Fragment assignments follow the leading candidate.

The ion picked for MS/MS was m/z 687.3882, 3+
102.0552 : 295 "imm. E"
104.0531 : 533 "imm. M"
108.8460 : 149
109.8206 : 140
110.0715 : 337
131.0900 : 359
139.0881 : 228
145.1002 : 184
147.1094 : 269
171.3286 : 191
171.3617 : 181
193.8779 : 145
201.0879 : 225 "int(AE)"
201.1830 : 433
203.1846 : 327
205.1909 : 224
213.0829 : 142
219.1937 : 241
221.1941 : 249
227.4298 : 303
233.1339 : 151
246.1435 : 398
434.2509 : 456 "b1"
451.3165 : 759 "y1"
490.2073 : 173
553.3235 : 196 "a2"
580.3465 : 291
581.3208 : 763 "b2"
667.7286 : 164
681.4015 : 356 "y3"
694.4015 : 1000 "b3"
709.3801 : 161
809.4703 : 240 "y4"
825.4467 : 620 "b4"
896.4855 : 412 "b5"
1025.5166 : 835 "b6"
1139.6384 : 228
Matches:
* (itraq8)-EFIMAELIQTEK(itraq8) [65%]
* (itraq8)-EFIMAELLQTEK(itraq8) [30%]
Measured neutral mass: 2059.143 Da

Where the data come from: The sample was prepared from Capra hircus. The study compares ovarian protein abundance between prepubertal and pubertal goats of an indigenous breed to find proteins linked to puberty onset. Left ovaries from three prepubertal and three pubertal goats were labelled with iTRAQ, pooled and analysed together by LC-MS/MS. Recorded for this sample: strain: Anhui white goat; material: ovary; itraq mix: prepubertal and pubertal ovaries. Protein digestion was performed with trypsin. Measured on Q Exactive HF.